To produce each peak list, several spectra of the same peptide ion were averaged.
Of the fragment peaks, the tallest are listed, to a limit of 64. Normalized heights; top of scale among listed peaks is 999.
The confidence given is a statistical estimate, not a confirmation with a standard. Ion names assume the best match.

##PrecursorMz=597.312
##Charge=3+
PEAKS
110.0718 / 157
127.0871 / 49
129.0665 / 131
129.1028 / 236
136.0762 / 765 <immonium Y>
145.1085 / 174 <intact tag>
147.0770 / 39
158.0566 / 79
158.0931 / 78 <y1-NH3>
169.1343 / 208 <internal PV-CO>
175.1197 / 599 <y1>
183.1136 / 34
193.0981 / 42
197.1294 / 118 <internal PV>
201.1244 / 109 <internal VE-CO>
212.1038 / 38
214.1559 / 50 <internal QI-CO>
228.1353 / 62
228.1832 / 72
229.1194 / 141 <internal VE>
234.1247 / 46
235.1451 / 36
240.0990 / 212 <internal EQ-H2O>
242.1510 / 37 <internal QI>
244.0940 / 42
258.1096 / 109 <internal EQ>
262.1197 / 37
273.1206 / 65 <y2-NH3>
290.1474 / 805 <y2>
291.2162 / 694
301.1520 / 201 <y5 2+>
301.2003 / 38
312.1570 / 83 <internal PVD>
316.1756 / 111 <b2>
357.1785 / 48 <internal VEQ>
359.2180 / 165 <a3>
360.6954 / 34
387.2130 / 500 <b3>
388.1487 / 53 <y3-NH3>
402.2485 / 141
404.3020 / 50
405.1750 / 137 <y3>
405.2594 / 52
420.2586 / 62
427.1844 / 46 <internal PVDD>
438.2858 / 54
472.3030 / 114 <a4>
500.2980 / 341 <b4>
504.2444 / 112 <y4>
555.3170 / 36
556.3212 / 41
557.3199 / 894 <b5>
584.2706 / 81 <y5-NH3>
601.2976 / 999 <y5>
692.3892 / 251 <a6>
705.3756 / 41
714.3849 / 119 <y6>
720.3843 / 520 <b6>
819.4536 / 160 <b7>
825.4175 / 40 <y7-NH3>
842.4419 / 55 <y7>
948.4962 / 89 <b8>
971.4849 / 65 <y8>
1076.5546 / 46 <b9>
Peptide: [+144.1021]-GNALGYVEQIPVDDR - firm
Calculated mass: 1788.9128 Da | Matched intensity: 79% | Bonds covered: 13 of 14

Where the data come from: Species sampled: Plasmodium falciparum. The technique used to fragment the peptides was HCD.